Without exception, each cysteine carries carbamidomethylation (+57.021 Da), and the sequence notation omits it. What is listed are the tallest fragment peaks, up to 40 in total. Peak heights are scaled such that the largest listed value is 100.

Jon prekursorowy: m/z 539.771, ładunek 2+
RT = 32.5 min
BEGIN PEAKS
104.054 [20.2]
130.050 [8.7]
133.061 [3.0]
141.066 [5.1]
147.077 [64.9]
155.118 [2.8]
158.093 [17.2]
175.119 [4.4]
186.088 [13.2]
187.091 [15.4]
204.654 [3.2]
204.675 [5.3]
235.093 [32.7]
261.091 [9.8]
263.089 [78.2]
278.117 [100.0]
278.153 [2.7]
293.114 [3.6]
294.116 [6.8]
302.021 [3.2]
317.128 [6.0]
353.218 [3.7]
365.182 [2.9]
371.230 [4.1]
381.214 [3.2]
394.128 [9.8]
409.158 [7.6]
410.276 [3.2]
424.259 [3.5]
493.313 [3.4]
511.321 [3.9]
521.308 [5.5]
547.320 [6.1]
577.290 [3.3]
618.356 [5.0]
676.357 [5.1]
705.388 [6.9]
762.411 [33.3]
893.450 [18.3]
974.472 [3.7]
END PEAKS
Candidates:
1) NAMGSASATIR (99%)
Modifications: none | Elemental formula: C42H75N15O16S | Theoretical neutral mass: 1077.5237 Da | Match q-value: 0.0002 | Species: Homo sapiens | Neutral mass: 1077.527 Da | Order not fixed by the main ion series: N1-A2, S7-I10
Peak identities: 762.411 [y8] | 104.054 [immonium M] | 893.450 [y9] | 158.093 [a2] | 186.088 [b2] | 705.388 [y7] | 547.320 [y5] | 317.128 [b3] | 618.356 [y6] | 175.119 [y1]

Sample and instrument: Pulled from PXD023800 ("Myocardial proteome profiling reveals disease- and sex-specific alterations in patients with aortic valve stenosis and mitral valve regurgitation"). organism=Homo sapiens. Sample details: run type: pooled QC; method: Q Exactive HF-X, label-free data-dependent acquisition, unfractionated. The protease here was trypsin. Precursors were fragmented using HCD.